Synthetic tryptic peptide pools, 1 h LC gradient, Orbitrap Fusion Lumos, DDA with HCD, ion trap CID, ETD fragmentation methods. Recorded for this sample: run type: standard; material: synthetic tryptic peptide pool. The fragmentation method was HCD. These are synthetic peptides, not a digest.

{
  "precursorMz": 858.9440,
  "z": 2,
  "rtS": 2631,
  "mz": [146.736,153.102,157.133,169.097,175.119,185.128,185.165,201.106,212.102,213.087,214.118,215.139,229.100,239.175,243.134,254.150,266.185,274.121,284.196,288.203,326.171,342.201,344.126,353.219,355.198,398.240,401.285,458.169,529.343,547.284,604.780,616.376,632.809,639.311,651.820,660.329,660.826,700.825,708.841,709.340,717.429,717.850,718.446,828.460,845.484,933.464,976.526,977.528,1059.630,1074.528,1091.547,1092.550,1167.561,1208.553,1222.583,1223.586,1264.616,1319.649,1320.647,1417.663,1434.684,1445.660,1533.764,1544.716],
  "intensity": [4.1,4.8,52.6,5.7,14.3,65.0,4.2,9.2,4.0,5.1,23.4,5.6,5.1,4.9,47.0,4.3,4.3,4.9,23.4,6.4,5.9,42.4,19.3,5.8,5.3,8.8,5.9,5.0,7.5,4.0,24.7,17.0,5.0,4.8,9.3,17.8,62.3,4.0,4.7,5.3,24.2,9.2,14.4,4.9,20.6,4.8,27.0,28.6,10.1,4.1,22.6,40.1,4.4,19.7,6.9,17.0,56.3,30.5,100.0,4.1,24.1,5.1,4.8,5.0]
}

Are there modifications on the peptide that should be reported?
No, nothing to report.

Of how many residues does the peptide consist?
Residues: 16.

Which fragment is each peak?
a2 157.133 | y1 175.119 | b2 185.128 | b3-18 266.185 | b3 284.196 | y2 288.203 | int(PMD) 344.126 | b4 398.240 | y3 401.285 | int(NPMD) 458.169 | y5 529.343 | y6 616.376 | y12-17^2 651.820 | y12^2 660.329 | y13-17^2 708.841 | y13-17^2+i 709.340 | y7 717.429 | y8-17 828.460 | y8 845.484 | y9 976.526 | y9+i 977.528 | y10-17 1074.528 | y10 1091.547 | y11 1222.583 | y12 1319.649

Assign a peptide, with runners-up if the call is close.
1) AIVNPMDMQTSGALLR [99%]

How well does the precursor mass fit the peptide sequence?
Theoretical m/z 858.9422; mass error +2.1 ppm.

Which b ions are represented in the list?
b2, b3 and b4.

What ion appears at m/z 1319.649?
m/z 1319.649 is due to y12, that is, the last 12 residues (PMDMQTSGALLR), charge 1+.